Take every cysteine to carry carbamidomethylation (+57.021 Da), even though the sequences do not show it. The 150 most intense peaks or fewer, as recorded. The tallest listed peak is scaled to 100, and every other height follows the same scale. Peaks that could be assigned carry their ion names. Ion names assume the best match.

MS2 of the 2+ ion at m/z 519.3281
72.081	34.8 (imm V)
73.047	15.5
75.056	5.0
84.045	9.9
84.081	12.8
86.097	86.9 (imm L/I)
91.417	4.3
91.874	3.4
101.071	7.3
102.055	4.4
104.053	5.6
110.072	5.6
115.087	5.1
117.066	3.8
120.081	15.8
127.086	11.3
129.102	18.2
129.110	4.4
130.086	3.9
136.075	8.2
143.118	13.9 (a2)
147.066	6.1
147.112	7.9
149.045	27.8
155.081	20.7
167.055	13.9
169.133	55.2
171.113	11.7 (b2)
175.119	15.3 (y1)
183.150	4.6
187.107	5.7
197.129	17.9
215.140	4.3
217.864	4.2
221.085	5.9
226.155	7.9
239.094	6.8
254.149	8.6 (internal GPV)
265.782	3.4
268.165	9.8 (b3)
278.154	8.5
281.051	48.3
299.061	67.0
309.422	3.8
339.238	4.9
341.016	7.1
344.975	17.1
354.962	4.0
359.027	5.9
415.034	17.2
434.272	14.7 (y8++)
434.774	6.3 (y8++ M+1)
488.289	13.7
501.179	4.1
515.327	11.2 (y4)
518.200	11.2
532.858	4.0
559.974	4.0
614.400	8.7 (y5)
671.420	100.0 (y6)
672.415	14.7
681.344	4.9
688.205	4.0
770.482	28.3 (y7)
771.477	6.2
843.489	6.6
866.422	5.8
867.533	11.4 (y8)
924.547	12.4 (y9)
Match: LGPVGVNLIR
ID confidence: near certain, 99%
Chemical formula: C47H84N14O12 | Precursor error: +2.2 ppm | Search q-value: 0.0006 | Observed mass: 1036.642 Da

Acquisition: Organisms in this study: Anaerostipes caccae and Pseudoramibacter alactolyticus. Sample details: material: cells; time: mid-exponential phase. The digest was prepared with trypsin. MS2 spectra: HCD, acquired on Q Exactive.